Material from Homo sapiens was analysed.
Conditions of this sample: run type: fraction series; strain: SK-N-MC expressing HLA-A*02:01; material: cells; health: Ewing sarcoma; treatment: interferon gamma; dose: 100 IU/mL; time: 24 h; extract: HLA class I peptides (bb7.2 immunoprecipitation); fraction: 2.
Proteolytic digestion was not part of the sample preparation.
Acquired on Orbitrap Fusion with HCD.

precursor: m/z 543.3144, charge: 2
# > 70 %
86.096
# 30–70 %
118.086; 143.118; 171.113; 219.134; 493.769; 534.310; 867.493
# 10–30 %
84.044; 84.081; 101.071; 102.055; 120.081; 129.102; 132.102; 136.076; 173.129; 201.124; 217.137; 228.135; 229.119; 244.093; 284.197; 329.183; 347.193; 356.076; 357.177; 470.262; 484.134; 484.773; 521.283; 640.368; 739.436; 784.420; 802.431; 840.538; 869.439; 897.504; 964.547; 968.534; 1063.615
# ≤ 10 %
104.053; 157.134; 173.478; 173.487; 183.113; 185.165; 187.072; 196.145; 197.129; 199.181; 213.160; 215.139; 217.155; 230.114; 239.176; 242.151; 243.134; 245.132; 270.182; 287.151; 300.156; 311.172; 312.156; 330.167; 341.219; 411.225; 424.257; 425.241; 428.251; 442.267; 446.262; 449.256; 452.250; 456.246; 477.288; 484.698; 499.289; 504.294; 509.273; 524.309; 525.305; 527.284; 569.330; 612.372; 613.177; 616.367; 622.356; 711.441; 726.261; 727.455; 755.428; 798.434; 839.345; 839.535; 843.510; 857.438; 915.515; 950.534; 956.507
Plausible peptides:
1) AVLGEGLVQTV [very strong, 99%]
PTMs: none | Share of listed intensity explained: 62% | Cleavages seen: 9 of 10 | Source protein: Nucleolar protein 6 (NOL6, Q9H6R4) | Taxon: Homo sapiens | Neutral mass: 1084.614 Da
Matched peaks: imm E-H2O (84.044) | imm L/I (86.096) | imm Q (101.071) | imm E (102.055) | y1 (118.086) | a2 (143.118) | b2 (171.113) | int(VL-CO) (185.165) | int(GE) (187.072) | y2-H2O (201.124) | int(VL) (213.160) | y2 (219.134) | int(VQ) (228.135) | int(QT) (230.114) | int(GEG) (244.093) | int(VLG) (270.182) | b3 (284.197) | int(LGE) (300.156) | y3-H2O (329.183) | y3-NH3 (330.167) | b4 (341.219) | y3 (347.193) | int(LGEG) (357.177) | y4-H2O (428.251) | a5 (442.267) | y4 (446.262) | b5-H2O (452.250) | b5 (470.262) | a6 (499.289) | b6-H2O (509.273) | b6 (527.284) | prec-H2O++ (534.310) | a7 (612.372) | y6 (616.367) | b7-H2O (622.356) | b7 (640.368) | a8 (711.441) | b8 (739.436) | y8-H2O (784.420) | y8 (802.431) | b9 (867.493) | y9-H2O (897.504) | y9 (915.515) | b10-H2O (950.534) | b10 (968.534)